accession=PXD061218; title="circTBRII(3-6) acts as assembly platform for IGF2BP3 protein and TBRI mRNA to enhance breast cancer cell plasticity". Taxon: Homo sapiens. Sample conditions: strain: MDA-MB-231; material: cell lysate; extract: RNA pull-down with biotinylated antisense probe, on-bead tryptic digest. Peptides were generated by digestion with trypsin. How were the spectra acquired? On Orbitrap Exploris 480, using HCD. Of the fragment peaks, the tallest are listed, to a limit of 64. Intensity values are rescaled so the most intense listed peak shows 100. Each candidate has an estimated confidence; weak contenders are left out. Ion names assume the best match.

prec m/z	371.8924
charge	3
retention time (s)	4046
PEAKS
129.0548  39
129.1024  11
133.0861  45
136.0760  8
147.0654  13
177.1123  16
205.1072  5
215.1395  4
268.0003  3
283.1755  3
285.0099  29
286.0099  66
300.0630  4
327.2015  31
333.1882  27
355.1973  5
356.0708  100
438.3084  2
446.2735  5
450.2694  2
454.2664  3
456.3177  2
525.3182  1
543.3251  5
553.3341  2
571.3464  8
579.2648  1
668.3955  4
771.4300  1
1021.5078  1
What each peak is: 333.1882 -> y(3) +TGR, 446.2735 -> y(4) +I, 543.3251 -> y(5) +P, 771.4300 -> y(7) +LD, 450.2694 -> y(8)++ +K, 215.1395 -> b(2) +TL, 456.3177 -> b(4) +KL, 571.3464 -> b(5) +D, 668.3955 -> b(6) +P, 525.3182 -> y(5)-H2O, 438.3084 -> b(4)-H2O, 553.3341 -> b(5)-H2O
Possible peptides:
1. TLKLDPITGR, probability 90%
Mods: none
Monoisotopic mass: 1112.6554 Da
Precursor error: +0.0 ppm
Explained intensity: 14%
Bonds covered: 6 of 9
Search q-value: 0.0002
Protein match: Heterogeneous nuclear ribonucleoprotein D0 (HNRNPD, Q14103)
Observed mass: 1112.655 Da
Order not shown by the fragments: T1-L2, T8-R10